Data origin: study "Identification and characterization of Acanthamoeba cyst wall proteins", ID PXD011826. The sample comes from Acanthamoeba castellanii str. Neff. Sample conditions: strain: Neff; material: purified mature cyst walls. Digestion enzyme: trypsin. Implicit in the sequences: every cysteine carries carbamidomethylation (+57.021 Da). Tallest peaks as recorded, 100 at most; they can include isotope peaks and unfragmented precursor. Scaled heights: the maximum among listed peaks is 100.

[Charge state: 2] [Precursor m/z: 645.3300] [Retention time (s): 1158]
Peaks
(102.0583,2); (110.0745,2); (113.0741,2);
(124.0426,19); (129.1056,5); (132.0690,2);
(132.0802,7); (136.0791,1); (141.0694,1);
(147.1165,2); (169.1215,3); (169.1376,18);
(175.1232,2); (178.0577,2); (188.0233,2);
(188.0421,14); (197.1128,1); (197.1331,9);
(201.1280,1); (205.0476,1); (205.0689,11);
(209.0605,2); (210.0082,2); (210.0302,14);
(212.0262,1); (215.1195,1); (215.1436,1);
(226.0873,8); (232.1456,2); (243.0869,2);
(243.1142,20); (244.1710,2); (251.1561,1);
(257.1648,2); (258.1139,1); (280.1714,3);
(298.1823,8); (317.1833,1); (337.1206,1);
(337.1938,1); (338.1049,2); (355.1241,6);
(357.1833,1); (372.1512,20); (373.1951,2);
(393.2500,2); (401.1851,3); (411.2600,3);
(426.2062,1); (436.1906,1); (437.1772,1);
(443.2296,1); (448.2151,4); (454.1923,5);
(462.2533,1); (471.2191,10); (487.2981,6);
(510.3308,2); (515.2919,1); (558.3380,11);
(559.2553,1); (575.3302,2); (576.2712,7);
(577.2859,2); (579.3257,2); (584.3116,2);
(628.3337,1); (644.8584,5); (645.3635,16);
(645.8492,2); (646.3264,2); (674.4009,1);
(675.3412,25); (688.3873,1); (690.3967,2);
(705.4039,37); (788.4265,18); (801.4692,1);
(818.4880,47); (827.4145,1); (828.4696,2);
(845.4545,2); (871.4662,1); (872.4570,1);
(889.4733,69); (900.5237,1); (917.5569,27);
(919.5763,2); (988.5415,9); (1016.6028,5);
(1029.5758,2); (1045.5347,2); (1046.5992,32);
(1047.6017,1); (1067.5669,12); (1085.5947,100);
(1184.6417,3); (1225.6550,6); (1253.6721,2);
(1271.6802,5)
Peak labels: 448.2151 is y(4)+; 576.2712 is y(5)+ +Q; 675.3412 is y(6)+ +V; 788.4265 is y(7)+ +I; 889.4733 is y(8)+ +T; 988.5415 is y(9)+ +V; 1085.5947 is y(10)+ +P; 401.1851 is b(4)+; 871.4662 is y(8)-H2O+; 411.2600 is internal PVTI; 510.3308 is internal PVTIV
Putative IDs:
* GM[Oxidation]PVTIVQSEGR (99%)
Mods: oxidation on M2
Precursor error: +0.7 ppm
Matched intensity: 33%
Cleavages seen: 7 of 11
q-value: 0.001
Organism: Acanthamoeba castellanii
Observed mass: 1288.645 Da
Specificity: one end was not made by the enzyme
Residues the ladder does not order: G1-M2, S9-R12